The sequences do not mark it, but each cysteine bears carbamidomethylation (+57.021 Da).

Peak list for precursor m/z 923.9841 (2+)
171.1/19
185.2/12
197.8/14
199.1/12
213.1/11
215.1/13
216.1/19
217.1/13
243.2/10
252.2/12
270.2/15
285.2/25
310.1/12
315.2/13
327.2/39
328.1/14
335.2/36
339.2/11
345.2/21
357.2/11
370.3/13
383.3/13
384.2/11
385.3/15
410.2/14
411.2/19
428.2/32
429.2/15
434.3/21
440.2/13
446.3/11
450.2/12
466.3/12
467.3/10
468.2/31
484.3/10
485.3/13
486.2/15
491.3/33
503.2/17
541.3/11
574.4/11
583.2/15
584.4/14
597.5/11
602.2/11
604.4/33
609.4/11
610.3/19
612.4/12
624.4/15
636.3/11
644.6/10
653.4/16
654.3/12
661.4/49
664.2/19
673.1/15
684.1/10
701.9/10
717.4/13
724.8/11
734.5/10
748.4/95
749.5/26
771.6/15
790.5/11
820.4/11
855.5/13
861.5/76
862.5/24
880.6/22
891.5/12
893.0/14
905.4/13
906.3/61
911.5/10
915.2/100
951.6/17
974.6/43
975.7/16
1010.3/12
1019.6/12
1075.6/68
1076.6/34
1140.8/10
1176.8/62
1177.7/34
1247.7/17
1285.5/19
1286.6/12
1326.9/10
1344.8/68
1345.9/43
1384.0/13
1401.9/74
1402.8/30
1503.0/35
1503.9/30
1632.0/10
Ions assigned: 335.2: y3, 434.3: y4, 491.3: y5, 604.4: y6, 661.4: y7, 748.4: y8, 861.5: y9, 974.6: y10, 1075.6: y11, 1176.8: y12, 1247.7: y13, 624.4: y13²⁺, 1344.8: y14, 673.1: y14²⁺, 1401.9: y15, 1503.0: y16, 1632.0: y17, 216.1: b2, 345.2: b3, 446.3: b4, 503.2: b5, 199.1: b2-NH3, 327.2: b3-H2O, 428.2: b4-H2O, 485.3: b5-H2O, 486.2: b5-NH3, 653.4: b7-H2O, 855.5: b9-H2O, 915.2: precursor-H2O²⁺, 749.5: y8 13C, 862.5: y9 13C, 975.7: y10 13C, 1076.6: y11 13C, 1177.7: y12 13C, 1345.9: y14 13C, 1402.8: y15 13C, 1503.9: y16 13C
Proposed sequence: QSETGPATTIISGLGVGMK 0.99
Chemical formula: C78H135N21O28S
Calculated mass: 1845.9506 Da
Mass error: +1.6 ppm
Matched intensity: 59%
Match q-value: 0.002
Measured neutral mass: 1845.954 Da
Peptide ends: one end was not made by the enzyme

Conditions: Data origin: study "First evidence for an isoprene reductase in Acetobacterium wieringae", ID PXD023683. Recorded for this sample: organism: enrichment culture (Acetobacterium wieringae and Comamonas sp.); material: cells; medium: H2/bicarbonate minimal medium; treatment: isoprene; time: 10 days. The protease used was trypsin. The mass spectrometer used was Orbitrap Fusion Lumos, with HCD as the fragmentation method. Low-resolution MS/MS; allow 0.5 m/z on fragment masses.